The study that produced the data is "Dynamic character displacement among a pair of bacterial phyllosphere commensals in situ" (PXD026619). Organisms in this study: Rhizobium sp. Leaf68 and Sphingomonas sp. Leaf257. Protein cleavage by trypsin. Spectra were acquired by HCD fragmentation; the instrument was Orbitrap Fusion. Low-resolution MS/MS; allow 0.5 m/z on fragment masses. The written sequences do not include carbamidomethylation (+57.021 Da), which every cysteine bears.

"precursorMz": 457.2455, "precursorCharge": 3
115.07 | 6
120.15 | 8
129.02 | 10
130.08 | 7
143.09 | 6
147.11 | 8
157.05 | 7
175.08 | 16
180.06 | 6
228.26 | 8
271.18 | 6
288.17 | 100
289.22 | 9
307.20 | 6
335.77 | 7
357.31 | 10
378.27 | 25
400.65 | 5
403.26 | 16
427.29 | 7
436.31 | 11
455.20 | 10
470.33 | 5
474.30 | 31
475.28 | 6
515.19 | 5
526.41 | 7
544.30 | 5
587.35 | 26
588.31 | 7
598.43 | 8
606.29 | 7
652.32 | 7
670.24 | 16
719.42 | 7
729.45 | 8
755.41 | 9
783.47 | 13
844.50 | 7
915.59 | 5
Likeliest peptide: IM[Oxidation]GHASGLLADLR, probability 99%
Chemical formula: C58H100N18O18S
Monoisotopic mass: 1368.7184 Da
Error: -2.7 ppm
Intensity explained: 65%
Cleavages seen: 9 of 12
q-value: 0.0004
Matched peaks:
157.05: y1-H2O
175.08: y1
228.26: b4++
271.18: y2-NH3
288.17: y2
307.20: b6++
335.77: b7++
403.26: y3
455.20: b4
474.30: y4
587.35: y5
588.31: y5 13C
598.43: b12++
652.32: b7-H2O
670.24: b7
755.41: a8
783.47: b8
844.50: y8
915.59: y9